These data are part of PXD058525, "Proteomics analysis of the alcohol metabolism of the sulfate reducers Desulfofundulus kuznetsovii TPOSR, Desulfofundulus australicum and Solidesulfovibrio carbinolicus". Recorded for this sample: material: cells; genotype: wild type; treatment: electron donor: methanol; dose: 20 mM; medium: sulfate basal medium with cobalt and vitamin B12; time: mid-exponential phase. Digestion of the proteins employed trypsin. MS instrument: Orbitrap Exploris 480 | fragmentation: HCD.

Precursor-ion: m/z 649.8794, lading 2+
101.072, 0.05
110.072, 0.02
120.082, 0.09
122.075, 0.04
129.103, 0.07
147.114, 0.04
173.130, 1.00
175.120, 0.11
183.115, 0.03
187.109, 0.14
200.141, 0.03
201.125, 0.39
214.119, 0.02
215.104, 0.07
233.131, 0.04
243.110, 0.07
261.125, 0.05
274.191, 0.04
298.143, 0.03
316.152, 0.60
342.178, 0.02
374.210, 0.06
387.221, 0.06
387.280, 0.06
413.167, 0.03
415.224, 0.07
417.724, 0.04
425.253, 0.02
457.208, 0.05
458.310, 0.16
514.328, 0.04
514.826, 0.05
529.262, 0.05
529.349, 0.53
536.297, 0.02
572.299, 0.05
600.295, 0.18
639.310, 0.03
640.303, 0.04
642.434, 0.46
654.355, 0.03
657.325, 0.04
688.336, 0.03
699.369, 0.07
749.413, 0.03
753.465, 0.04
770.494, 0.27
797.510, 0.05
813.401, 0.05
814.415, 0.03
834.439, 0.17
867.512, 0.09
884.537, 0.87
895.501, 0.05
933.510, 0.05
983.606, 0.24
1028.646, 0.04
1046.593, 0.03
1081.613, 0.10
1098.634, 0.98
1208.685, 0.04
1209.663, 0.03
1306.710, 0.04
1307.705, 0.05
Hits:
1) TVDVNQIAALVR	0.99
Modifications: none; Matched intensity: 79%; Cleavages seen: 9 of 11; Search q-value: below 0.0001; Protein: GTPase (C3Y92_02515, A0A4P6HY05); Position in protein: 306-317; Order taken from the database: T1-V2, A9-L10
Assignments:
101.072, 0.05 "Q immonium"
110.072, 0.02 "?"
120.082, 0.09 "?"
122.075, 0.04 "?"
129.103, 0.07 "?"
147.114, 0.04 "?"
173.130, 1.00 "a2"
175.120, 0.11 "y1"
183.115, 0.03 "b2-H2O"
187.109, 0.14 "internal-VD-CO"
200.141, 0.03 "?"
201.125, 0.39 "b2"
214.119, 0.02 "internal-VN"
215.104, 0.07 "internal-VD"
233.131, 0.04 "?"
243.110, 0.07 "internal-NQ"
261.125, 0.05 "?"
274.191, 0.04 "y2"
298.143, 0.03 "b3-H2O"
316.152, 0.60 "b3"
342.178, 0.02 "internal-VNQ"
374.210, 0.06 "?"
387.221, 0.06 "?"
387.280, 0.06 "?"
413.167, 0.03 "?"
415.224, 0.07 "b4"
417.724, 0.04 "?"
425.253, 0.02 "?"
457.208, 0.05 "internal-DVNQ"
458.310, 0.16 "y4"
514.328, 0.04 "?"
514.826, 0.05 "?"
529.262, 0.05 "b5"
529.349, 0.53 "y5"
536.297, 0.02 "?"
572.299, 0.05 "?"
600.295, 0.18 "?"
639.310, 0.03 "b6-H2O"
640.303, 0.04 "b6-NH3"
642.434, 0.46 "y6"
654.355, 0.03 "?"
657.325, 0.04 "b6"
688.336, 0.03 "?"
699.369, 0.07 "?"
749.413, 0.03 "?"
753.465, 0.04 "y7-NH3"
770.494, 0.27 "y7"
797.510, 0.05 "?"
813.401, 0.05 "?"
814.415, 0.03 "?"
834.439, 0.17 "?"
867.512, 0.09 "y8-NH3"
884.537, 0.87 "y8"
895.501, 0.05 "?"
933.510, 0.05 "?"
983.606, 0.24 "y9"
1028.646, 0.04 "?"
1046.593, 0.03 "?"
1081.613, 0.10 "y10-NH3"
1098.634, 0.98 "y10"
1208.685, 0.04 "?"
1209.663, 0.03 "?"
1306.710, 0.04 "?"
1307.705, 0.05 "?"
Further peaks fit a co-eluting peptide: M(ox)RPAGAVNLDTFPYLVPDEAFKK/4 at m/z 649.59, with y1 = 147.114, b6 = 600.295, b7 = 699.369, y7 = 834.439, y8 = 933.510, y9 = 1046.593, y10 = 1209.663, y11 = 1306.710